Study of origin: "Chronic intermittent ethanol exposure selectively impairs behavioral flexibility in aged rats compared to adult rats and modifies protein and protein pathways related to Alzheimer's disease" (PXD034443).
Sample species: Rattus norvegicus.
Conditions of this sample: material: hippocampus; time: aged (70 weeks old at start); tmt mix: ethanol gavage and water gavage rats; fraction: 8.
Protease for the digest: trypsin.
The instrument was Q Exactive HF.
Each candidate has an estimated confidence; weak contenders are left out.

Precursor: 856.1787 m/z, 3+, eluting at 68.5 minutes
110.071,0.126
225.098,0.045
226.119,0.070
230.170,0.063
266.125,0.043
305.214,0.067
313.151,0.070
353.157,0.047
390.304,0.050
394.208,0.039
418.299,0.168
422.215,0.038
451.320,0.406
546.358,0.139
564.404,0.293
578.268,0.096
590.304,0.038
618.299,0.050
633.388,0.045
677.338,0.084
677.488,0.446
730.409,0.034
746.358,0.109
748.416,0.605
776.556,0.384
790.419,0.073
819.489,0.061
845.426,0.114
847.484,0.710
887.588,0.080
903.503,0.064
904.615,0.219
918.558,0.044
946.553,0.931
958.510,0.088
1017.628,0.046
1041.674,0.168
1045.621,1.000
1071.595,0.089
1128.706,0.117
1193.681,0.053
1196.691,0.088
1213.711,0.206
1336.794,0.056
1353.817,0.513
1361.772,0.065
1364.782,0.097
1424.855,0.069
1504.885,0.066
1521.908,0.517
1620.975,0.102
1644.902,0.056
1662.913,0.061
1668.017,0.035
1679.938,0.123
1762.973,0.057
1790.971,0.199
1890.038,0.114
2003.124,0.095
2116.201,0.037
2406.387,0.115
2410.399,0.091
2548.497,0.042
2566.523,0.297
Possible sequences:
#1 [TMTpro]-LQSDVVVPAPQSHQVLIK[TMTpro] (confidence 99%)
Modified residues: a TMTpro tag on the N-terminus and a TMTpro tag on K18
Elemental formula: C104[13C]14H198N26[15N]4O32
Monoisotopic mass: 2565.5140 Da
Matched intensity: 88%
Bond coverage: 16 of 17
Protein: Quinone oxidoreductase (Cryz, Q6AYT0)
Protein positions: 24-41
Organism: Rattus norvegicus
Order taken from the database: P10-Q11
Identified fragments:
ion	m/z
imm H	110.071
int SH	225.098
int PQ	226.119
int HQ	266.125
tag ion	305.214
int PQS	313.151
int QSH	353.157
a1+	390.304
int PAPQ	394.208
b1+	418.299
y1+	451.320
b2+	546.358
y2+	564.404
int PQSHQ	578.268
int PAPQSH	618.299
b3+	633.388
int PQSHQV	677.338
y3+	677.488
b4-H2O+	730.409
b4+	748.416
y4+	776.556
a5+	819.489
b5+	847.484
y5-NH3+	887.588
y5+	904.615
a6+	918.558
b6+	946.553
a7+	1017.628
y6+	1041.674
b7+	1045.621
y7+	1128.706
b9-NH3+	1196.691
b9+	1213.711
y9-NH3+	1336.794
y9+	1353.817
y10+	1424.855
y11-NH3+	1504.885
y11+	1521.908
y12+	1620.975
b13-H2O+	1644.902
b13+	1662.913
a14+	1762.973
b14+	1790.971
b15+	1890.038
b16+	2003.124
b17+	2116.201
parent+	2566.523